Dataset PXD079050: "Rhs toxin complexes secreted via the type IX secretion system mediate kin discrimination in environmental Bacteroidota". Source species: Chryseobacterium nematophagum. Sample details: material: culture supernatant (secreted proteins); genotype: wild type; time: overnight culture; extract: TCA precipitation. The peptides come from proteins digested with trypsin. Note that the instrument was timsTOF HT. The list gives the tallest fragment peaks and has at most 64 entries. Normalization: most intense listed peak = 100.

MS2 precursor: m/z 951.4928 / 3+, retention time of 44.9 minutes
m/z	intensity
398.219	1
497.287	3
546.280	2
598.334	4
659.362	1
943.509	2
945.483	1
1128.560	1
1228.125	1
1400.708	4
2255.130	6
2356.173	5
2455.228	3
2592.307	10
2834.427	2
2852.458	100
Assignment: FIHVTPVNLSTNQ(+0.98)PTMQGNIIHAYR
Confidence in the match: very weak, 35%
Competing matches: FIHVTPVNLSTN(+0.98)QPTMQGNIIHAYR (very weak, 25%); FIHVTPVN(+0.98)LSTNQPTMQGNIIHAYR (very weak, 25%)
From protein: T9SS C-terminal target domain-containing protein (D1632_03715, A0A3M7LG42) | Taxon: Chryseobacterium nematophagum | Precursor neutral mass: 2851.457 Da
Fragment annotation, taking the likeliest candidate:
398.219: b3
497.287: b4
546.280: y4
598.334: b5
659.362: y5
943.509: y8
945.483: parent-H2O³⁺
1228.125: y22²⁺
1400.708: y12
2255.130: y20
2356.173: y21
2455.228: y22
2592.307: y23
2852.458: parent